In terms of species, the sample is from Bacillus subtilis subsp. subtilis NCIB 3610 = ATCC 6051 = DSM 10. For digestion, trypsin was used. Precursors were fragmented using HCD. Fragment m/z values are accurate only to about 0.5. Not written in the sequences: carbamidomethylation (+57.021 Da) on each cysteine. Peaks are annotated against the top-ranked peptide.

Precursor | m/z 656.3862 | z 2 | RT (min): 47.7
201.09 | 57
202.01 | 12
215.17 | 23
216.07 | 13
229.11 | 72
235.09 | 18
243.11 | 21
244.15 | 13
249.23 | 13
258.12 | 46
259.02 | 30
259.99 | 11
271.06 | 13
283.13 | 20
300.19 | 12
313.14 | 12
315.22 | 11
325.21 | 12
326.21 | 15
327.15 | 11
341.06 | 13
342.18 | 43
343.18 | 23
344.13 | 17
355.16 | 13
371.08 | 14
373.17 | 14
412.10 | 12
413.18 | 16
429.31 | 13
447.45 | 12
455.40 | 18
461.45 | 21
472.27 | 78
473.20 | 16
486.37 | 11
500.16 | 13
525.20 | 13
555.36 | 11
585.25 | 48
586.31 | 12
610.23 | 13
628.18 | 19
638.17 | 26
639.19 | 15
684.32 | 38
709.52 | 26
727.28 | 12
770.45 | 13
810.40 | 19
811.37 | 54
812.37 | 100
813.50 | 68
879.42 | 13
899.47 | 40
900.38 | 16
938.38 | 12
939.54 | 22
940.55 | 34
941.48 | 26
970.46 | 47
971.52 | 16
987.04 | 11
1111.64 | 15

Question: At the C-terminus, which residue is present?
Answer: Arginine, R.

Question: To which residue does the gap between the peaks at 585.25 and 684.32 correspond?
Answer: They sit 99.07 apart, and that matches valine (V) (residue mass 99.07).

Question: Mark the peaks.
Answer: 472.27 [y4], 585.25 [y5 +I], 684.32 [y6 +V], 812.37 [y7 +Q], 899.47 [y8 +S], 970.46 [y9 +A], 229.11 [b2 +DL], 342.18 [b3 +L], 413.18 [b4 +A], 500.16 [b5 +S], 628.18 [b6 +Q], 727.28 [b7 +V], 610.23 [b6-H2O], 201.09 [a2], 473.20 [y4+i], 586.31 [y5+i], 813.50 [y7+i], 900.38 [y8+i], 971.52 [y9+i]

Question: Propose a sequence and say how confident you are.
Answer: DLLASQVIPTVR, 99%

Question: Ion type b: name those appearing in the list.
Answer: b2, b3, b4, b5, b6 and b7.

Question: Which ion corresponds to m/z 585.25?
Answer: At m/z 585.25 the ion is y5, which denotes the last 5 residues (IPTVR), charge 1+.

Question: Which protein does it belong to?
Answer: ATP-dependent RecD2 DNA helicase (recD2, O34481), residues 500 to 511.

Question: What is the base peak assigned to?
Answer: The annotation at m/z 812.37 is y7, which stands for the last 7 residues (QVIPTVR), charge 1+.